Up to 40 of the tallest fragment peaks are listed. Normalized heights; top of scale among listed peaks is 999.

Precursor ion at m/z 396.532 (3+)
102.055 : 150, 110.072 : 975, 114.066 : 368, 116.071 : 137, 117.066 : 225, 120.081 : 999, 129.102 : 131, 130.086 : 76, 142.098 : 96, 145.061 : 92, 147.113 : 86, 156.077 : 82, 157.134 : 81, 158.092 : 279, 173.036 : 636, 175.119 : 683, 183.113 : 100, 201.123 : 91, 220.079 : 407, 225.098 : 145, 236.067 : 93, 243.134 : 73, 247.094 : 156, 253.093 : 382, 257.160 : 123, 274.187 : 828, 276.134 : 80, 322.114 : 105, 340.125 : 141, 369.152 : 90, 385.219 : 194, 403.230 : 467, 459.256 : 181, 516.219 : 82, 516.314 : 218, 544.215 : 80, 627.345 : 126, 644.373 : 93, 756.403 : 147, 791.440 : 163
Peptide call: GSDHFQLEVR (confidence 99%)
Mods: none
Theoretical neutral mass: 1186.5731 Da
Intensity explained: 69%
Observed mass: 1186.574 Da
Order not fixed by the main ion series: G1-S2, D3-H4
Explained peaks:
- 102.055: immonium E
- 110.072: immonium H
- 117.066: a2
- 120.081: immonium F
- 145.061: b2
- 158.092: y1-NH3
- 175.119: y1
- 225.098: internal-DH-CO
- 243.134: internal-LE
- 253.093: internal-DH
- 257.160: y2-NH3
- 274.187: y2
- 276.134: internal-FQ
- 322.114: internal-SDH-H2O
- 340.125: internal-SDH
- 385.219: y3-H2O
- 403.230: y3
- 516.219: a5
- 516.314: y4
- 544.215: b5
- 627.345: y5-NH3
- 644.373: y5
- 791.440: y6

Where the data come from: Sample: Rattus norvegicus. Digest: trypsin.